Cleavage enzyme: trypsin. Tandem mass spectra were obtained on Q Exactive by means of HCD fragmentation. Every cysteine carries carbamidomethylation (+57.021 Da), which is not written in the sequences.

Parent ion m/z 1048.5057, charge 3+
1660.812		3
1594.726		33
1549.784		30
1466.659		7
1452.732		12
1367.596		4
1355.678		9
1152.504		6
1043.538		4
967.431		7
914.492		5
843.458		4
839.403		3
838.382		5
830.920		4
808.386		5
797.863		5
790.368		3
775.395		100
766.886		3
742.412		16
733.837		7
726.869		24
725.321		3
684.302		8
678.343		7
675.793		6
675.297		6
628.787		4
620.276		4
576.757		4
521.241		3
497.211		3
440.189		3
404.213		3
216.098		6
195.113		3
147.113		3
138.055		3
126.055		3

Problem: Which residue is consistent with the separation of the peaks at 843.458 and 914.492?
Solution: The residue matching the gap of 71.034 is alanine (A), residue mass 71.037.

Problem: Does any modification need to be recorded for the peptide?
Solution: The answer is no.

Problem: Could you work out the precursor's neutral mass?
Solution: Subtract 1.00728 from the m/z and multiply the result by 3: 3142.495 Da.

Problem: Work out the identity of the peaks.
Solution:
147.113 y1
404.213 y3
742.412 y6
843.458 y7
914.492 y8
1043.538 y9
1355.678 y12
678.343 y12^2+
1452.732 y13
726.869 y13^2+
1549.784 y14
775.395 y14^2+
440.189 b4
497.211 b5
838.382 b8
967.431 b9
1152.504 b11
576.757 b11^2+
620.276 b12^2+
1367.596 b13
684.302 b13^2+
1466.659 b14
733.837 b14^2+
1594.726 b15
797.863 b15^2+
766.886 y14-NH3^2+
1660.812 y15-NH3
830.920 y15-NH3^2+
675.297 b13-H2O^2+
675.793 b13-NH3^2+
725.321 b14-NH3^2+
195.113 PP internal
216.098 SQ internal

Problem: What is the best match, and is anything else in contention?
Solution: SSQHGPPFEGQSQVQPPPSQEATPLQQEK - very high, 99%

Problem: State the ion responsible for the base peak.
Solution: m/z 775.395 is due to y14^2+, that is, the last 14 residues (PPPSQEATPLQQEK), charge 2+.

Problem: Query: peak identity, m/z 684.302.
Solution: Peak m/z 684.302 -> b13^2+: the first 13 residues (SSQHGPPFEGQSQ), charge 2+.

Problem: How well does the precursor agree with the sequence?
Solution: Theory gives m/z 1048.5058; the error is then -0.1 ppm.